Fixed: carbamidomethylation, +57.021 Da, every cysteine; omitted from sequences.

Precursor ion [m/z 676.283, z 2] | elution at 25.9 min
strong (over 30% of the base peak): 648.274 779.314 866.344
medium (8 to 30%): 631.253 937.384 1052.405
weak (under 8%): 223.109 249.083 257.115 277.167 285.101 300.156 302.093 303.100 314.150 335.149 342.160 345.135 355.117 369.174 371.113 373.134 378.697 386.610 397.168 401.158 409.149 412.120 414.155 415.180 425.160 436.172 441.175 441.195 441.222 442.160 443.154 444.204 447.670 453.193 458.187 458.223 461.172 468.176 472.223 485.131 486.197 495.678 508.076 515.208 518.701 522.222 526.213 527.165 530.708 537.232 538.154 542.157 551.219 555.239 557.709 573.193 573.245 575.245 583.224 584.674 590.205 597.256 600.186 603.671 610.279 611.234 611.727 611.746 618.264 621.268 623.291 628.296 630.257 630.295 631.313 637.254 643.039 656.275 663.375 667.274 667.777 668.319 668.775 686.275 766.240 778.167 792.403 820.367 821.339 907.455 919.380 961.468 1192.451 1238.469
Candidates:
1) LGEDASMPSECR 99%
Mods: only the fixed ones; Formula: C52H86N16O22S2; Theoretical neutral mass: 1350.5544 Da; Intensity explained: 65%; Cleavages seen: 8 of 11; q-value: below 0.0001; Neutral mass: 1350.551 Da; Order not shown by the fragments: G2-E3, S9-E10, C11-R12
Matched peaks: 300.156 b3, 335.149 y2, 373.134 internal GEDA, 397.168 b4-H2O, 415.180 b4, 425.160 y7-NH3++, 551.219 y4, 555.239 b6-H2O, 573.245 b6, 611.234 y11-NH3++, 630.257 y5-H2O, 631.253 y5-NH3, 648.274 y5, 667.274 precursor-H2O++, 667.777 precursor-NH3++, 686.275 b7-H2O, 779.314 y6, 866.344 y7, 919.380 y8-H2O, 937.384 y8, 1052.405 y9, 1238.469 y11

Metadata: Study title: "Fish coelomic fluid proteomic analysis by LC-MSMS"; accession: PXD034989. The protein sample was treated with trypsin for digestion. Instrument: timsTOF Pro.